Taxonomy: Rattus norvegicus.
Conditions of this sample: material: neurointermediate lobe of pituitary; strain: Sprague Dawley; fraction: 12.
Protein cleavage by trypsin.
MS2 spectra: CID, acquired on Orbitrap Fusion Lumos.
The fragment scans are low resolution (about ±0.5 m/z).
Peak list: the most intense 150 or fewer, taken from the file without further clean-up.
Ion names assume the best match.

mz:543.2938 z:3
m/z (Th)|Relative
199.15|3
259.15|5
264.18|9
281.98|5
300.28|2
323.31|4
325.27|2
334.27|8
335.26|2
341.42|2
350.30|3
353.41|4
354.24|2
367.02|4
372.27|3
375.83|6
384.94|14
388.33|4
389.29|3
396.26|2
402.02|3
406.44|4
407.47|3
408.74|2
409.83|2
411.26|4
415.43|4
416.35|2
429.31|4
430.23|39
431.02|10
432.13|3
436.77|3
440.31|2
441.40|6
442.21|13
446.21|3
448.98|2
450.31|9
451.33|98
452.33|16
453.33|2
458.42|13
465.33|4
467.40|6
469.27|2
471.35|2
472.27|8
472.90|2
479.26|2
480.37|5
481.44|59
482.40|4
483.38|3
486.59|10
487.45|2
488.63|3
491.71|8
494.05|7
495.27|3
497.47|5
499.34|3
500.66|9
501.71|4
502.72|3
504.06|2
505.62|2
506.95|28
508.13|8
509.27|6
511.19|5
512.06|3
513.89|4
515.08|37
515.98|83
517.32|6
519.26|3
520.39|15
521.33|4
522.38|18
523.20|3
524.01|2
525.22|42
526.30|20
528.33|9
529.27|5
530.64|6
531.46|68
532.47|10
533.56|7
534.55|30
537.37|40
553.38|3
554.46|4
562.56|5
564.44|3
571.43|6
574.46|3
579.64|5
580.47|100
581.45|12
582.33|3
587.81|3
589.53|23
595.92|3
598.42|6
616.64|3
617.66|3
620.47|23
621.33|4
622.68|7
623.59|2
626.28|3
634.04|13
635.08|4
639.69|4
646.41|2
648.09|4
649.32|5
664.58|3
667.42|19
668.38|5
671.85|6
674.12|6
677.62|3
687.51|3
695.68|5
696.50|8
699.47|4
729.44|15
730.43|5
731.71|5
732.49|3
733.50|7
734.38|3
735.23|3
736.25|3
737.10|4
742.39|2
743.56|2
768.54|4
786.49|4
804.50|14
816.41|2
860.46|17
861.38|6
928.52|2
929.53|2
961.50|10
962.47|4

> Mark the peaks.
mz,ion
451.33,y1 +K[+304.2071]
580.47,y2 +E
667.42,y3 +S
768.54,y4 +T
384.94,y4(2+)
450.31,y5(2+) +M
729.44,b4
860.46,b5 +M
961.50,b6 +T
481.44,b6(2+)
589.53,b8(2+) +SE
515.98,b7-H2O(2+)
525.22,b2 or b7(2+)
537.37,prec-H2O(3+)
452.33,y1 iso1
581.45,y2 iso1
668.38,y3 iso1
730.43,b4 iso1
861.38,b5 iso1
962.47,b6 iso1

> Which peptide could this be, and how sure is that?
{"[+304.2071]-YGGFMTSEK[+304.2071]": 0.99}

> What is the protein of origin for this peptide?
Pro-opiomelanocortin (Pomc, P01194), residues 205 to 213.

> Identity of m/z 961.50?
The peak at m/z 961.50 is the ion b6, which here means the first 6 residues (YGGFMT), charge 1+.

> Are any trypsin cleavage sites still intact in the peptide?
There are none.

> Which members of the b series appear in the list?
b4, b5, b6 and b8.